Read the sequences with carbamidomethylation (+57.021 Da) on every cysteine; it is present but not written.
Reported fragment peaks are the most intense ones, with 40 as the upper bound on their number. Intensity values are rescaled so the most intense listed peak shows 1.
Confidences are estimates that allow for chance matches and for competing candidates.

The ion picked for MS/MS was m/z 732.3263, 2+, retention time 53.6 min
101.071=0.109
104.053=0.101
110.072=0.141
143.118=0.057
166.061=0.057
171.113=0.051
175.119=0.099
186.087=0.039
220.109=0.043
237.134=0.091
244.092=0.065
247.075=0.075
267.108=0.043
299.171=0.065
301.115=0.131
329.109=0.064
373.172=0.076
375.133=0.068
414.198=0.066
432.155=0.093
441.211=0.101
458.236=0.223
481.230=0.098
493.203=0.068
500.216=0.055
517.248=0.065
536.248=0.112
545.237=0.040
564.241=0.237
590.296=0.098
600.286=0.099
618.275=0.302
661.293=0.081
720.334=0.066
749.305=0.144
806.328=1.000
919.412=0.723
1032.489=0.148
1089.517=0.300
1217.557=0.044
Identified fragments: [(101.07, "immonium Q"), (104.05, "immonium M"), (143.12, "GL-CO internal"), (171.11, "GL internal"), (175.12, "y_1"), (186.09, "QG internal"), (244.09, "DQ internal"), (247.08, "b_2"), (299.17, "QGL internal"), (301.12, "DQG internal"), (375.13, "b_3"), (414.20, "DQGL internal"), (432.16, "b_4"), (441.21, "y_4-NH3"), (458.24, "y_4"), (545.24, "b_5"), (600.29, "y_11-H2O^2"), (749.31, "y_6"), (806.33, "y_7"), (919.41, "y_8"), (1032.49, "y_9"), (1089.52, "y_10")]
Call: MDQGLLGMCPGER, 0.99
Mods: only the fixed ones
Calculated monoisotopic mass: 1462.6367 Da
Precursor mass error: +0.9 ppm
Backbone bonds with an ion: 8 of 12
From protein: Peptidyl-prolyl cis-trans isomerase FKBP10 (FKBP10, Q96AY3)
Residues: 214-226
Taxon: Homo sapiens
Precursor neutral mass: 1462.638 Da
Residues whose order the peaks leave open: M1-D2, M8-C9, P10-E12

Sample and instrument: Sample source (organism): Homo sapiens. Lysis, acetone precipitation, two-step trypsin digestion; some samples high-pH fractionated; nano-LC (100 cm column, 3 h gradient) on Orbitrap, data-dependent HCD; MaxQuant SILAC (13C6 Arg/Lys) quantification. The sample: strain: HCA2-hTert; material: primary fibroblasts; genotype: ATG7 knockout; treatment: heavy SILAC labeling (13C6 Arg, 13C6 Lys); time: 6 days of labeling; medium: SILAC MEM with 15% dialyzed FBS; setting: confluent quiescent culture. The technique used to fragment the peptides was HCD.